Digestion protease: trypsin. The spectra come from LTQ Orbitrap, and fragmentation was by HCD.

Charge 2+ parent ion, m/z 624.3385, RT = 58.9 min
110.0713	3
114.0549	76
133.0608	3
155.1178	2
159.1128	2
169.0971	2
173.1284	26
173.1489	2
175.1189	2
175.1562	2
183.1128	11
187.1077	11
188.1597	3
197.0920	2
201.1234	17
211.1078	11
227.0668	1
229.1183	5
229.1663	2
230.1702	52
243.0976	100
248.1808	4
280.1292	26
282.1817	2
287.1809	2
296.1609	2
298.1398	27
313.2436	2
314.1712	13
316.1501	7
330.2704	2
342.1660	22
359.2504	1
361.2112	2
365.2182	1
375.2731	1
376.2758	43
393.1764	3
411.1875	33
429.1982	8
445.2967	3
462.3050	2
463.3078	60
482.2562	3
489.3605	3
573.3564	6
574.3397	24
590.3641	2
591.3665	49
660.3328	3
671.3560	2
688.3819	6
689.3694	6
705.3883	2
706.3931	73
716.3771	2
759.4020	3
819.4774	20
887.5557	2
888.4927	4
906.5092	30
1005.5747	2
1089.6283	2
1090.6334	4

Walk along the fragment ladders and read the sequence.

Precursor m/z 624.3385, charge 2+, neutral mass 1246.662 Da.

y series (read from the C-terminus; start 19.018, water plus a proton):
y1 376.2758: +357.2580 = K(+229.16)
y2 463.3078: +87.0320 = S
y3 591.3665: +128.0587 = Q
y4 706.3931: +115.0266 = D
y5 819.4774: +113.0843 = L/I
y6 906.5092: +87.0318 = S
y7 1005.5747: +99.0655 = V
Spacing between the final y ion and MH+: 242.10 = possibly N + Q

b-ion series, N-terminus onward, starting at 1.007 (a proton):
b1 114.0549: +113.0476 = A with the terminal +42.01
b2 243.0976: +129.0427 = E
b3 342.1660: +99.0684 = V
b4 429.1982: +87.0322 = S

The peptide matched here is [+42.0106]-AEVSIDQSK[+229.1629]; its mass is calculated as 1246.661 Da. Caveat: nothing in these steps tells L from I.

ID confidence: confident, 99%
What each peak is: {"114.0549": "b1", "159.1128": "internal-VS-CO", "169.0971": "internal-VS-H2O", "173.1284": "internal-SI-CO", "183.1128": "internal-SI-H2O", "187.1077": "internal-VS", "201.1234": "internal-SI", "211.1078": "internal-EV-H2O", "229.1183": "internal-EV", "230.1702": "cleaved tag", "243.0976": "b2", "298.1398": "internal-EVS-H2O", "314.1712": "a3", "316.1501": "internal-EVS", "342.1660": "b3", "359.2504": "y1-NH3", "376.2758": "y1", "411.1875": "b4-H2O", "429.1982": "b4", "445.2967": "y2-H2O", "463.3078": "y2", "573.3564": "y3-H2O", "574.3397": "y3-NH3", "591.3665": "y3", "688.3819": "y4-H2O", "689.3694": "y4-NH3", "706.3931": "y4", "819.4774": "y5", "888.4927": "y6-H2O", "906.5092": "y6", "1005.5747": "y7"}